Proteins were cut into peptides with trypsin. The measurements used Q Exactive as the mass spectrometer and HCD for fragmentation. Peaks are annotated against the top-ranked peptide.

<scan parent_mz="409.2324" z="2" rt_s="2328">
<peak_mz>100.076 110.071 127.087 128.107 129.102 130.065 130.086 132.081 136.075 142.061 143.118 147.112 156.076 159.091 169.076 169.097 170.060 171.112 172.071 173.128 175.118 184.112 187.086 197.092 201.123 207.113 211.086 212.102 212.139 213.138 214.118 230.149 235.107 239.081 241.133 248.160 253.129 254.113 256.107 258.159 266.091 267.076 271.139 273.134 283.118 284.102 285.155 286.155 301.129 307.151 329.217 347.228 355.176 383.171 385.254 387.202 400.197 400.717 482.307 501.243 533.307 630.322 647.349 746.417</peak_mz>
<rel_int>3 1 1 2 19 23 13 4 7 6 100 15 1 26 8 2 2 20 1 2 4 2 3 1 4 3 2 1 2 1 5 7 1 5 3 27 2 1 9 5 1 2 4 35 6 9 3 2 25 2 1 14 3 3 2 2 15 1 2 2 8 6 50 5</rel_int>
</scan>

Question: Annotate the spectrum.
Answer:
129.102: y1-18
130.086: y1-17
143.118: a2
147.112: y1
159.091: Imm-W
171.112: b2
173.128: internal VT-28
201.123: internal VT
214.118: internal VN
230.149: y2-18
248.160: y2
258.159: internal WV-28
273.134: internal NW-28
285.155: b3
286.155: internal WV
301.129: internal NW
329.217: y3-18
347.228: y3
387.202: internal WVT
400.197: internal VNW
400.717: prec-17^2+
501.243: internal NWVT
533.307: y4
630.322: y5-17
647.349: y5
746.417: y6

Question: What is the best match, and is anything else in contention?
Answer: AVNWVTK
Confidence: 99%
Could also be: n/a

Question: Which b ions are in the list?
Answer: b2 and b3.

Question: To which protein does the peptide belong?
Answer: Cahepsin L-like non-peptiedase homolog (Q75PZ6), residues 140 to 146; it is shared, with other genes numbering 3.

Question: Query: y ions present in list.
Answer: y1, y2, y3, y4, y5 and y6.